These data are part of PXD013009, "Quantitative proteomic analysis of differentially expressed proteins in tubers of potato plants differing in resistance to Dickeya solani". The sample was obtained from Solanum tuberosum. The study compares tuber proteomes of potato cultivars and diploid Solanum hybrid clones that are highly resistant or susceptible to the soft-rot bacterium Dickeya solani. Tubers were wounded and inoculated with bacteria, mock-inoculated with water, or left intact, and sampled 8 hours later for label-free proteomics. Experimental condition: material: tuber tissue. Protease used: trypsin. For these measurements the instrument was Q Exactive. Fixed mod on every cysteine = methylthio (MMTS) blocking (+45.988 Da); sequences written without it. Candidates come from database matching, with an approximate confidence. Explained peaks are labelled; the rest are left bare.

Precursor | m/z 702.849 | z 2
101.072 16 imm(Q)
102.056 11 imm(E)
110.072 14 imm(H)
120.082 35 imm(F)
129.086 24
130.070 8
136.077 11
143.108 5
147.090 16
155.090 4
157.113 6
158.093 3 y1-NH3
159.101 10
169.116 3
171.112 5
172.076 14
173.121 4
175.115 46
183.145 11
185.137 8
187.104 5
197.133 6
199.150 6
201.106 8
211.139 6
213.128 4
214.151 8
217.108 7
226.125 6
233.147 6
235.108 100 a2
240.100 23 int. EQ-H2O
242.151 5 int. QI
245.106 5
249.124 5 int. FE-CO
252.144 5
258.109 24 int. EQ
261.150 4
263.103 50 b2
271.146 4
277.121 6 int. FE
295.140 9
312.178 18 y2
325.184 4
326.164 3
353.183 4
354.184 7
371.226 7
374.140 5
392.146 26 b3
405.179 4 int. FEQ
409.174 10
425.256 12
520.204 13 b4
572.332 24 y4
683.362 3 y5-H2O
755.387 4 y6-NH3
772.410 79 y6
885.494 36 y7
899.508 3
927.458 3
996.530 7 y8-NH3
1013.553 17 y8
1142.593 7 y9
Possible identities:
- DFEQIAEFLHR [confident, 99%]
Mods: none
Elemental formula: C64H93N17O19
Matched intensity: 62%
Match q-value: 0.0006
Protein match: Serine hydroxymethyltransferase (KY290_025632, A0ABQ7UW94)
Position in protein: 404-414
Species: Solanum tuberosum